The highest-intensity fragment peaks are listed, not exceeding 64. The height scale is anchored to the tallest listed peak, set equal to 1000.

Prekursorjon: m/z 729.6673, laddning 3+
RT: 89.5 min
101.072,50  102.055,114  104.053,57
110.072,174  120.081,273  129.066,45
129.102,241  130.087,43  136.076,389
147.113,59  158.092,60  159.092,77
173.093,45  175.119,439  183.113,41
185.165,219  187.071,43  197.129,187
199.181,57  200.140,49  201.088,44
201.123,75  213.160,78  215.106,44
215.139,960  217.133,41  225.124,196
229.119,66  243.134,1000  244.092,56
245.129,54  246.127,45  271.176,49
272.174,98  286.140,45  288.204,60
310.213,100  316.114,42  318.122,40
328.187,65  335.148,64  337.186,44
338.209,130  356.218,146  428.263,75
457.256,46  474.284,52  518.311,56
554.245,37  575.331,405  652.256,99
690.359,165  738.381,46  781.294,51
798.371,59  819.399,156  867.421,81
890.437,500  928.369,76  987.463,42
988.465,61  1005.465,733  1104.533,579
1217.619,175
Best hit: VEGVGAETSAELDMPFYEDK
Certainty: high
Calculated monoisotopic mass: 2185.9725 Da
Mass error: +3.4 ppm
Explained intensity: 15%
Bonds covered: 5 of 19
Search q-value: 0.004
Protein match: Microtubule-associated protein (MAP2, A0ABI7YUH5)
Residues: 713-732
Protein's organism: Felis catus
Observed mass: 2185.980 Da
Peak annotations:
imm. E: 102.055
imm. M: 104.053
imm. F: 120.081
y1-H2O+: 129.102
y1-NH3+: 130.087
imm. Y: 136.076
y1+: 147.113
a2+: 201.123
b2+: 229.119
b3+: 286.140
y4+: 554.245
y6+: 798.371
Probably mixed in: ELIVDAEDTWIR/2 at m/z 730.37, with y1+ 175.119, b2+ 243.134, y2+ 288.204, b3+ 356.218, y3+ 474.284, y4+ 575.331, y5+ 690.359, y6+ 819.399, y7+ 890.437, y8+ 1005.465, y9+ 1104.533, y10+ 1217.619

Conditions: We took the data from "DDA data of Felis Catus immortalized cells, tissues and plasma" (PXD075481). The biological material was derived from Felis catus. Recorded for this sample: material: brain tissue; health: healthy. The protease here was trypsin. The instrument was Q Exactive HF, and the fragmentation method was HCD.